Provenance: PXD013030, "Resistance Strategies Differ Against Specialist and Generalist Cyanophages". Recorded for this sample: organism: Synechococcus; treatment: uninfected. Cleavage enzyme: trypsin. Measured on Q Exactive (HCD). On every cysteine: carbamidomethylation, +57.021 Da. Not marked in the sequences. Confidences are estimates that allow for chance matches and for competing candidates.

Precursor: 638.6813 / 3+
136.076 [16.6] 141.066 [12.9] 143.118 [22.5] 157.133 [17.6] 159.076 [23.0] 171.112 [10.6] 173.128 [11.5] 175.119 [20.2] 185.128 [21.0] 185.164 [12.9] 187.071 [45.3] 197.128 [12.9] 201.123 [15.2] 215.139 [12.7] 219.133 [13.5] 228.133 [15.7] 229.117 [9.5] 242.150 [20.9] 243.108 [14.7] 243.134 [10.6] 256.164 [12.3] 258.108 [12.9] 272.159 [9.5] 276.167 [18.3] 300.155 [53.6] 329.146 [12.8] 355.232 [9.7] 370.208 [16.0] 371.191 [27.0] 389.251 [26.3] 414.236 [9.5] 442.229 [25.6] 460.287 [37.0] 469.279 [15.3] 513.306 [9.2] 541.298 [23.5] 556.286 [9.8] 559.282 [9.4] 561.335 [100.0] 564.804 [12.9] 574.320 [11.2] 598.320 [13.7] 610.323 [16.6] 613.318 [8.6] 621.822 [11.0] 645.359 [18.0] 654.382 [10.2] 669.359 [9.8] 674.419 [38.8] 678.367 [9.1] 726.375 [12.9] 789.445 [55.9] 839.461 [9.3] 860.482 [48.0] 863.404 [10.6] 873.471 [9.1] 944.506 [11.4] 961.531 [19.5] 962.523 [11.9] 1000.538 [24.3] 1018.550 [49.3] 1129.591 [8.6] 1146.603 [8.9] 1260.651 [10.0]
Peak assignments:
- 143.118: internal AV-CO
- 157.133: internal LA-CO
- 159.076: a2
- 171.112: internal AV
- 175.119: y1
- 185.128: internal LA
- 187.071: b2
- 197.128: internal IT-H2O
- 201.123: internal DI-CO
- 215.139: internal IT
- 228.133: internal LN
- 229.117: internal DI
- 242.150: internal AAV
- 243.108: internal NQ
- 243.134: internal EL
- 256.164: internal LAA
- 272.159: a3
- 276.167: y2
- 300.155: b3
- 355.232: internal LAAV
- 371.191: b4
- 389.251: y3
- 414.236: a5
- 442.229: b5
- 460.287: y4
- 513.306: a6
- 541.298: b6
- 561.335: y5
- 564.804: y11-H2O^2+
- 621.822: y12-H2O^2+
- 654.382: b7
- 674.419: y6
- 678.367: y13-H2O^2+
- 789.445: y7
- 860.482: y8
- 944.506: y9-NH3
- 961.531: y9
- 1000.538: y10-H2O
- 1018.550: y10
- 1129.591: y11-NH3
- 1146.603: y11
- 1260.651: y12
Proposed sequence: GELAAVLNQGTADITALTR
Certainty: 99%
PTMs: none | Chemical formula: C81H140N24O29 | Mass error: +0.1 ppm | Share of listed intensity explained: 78% | Neutral mass: 1913.022 Da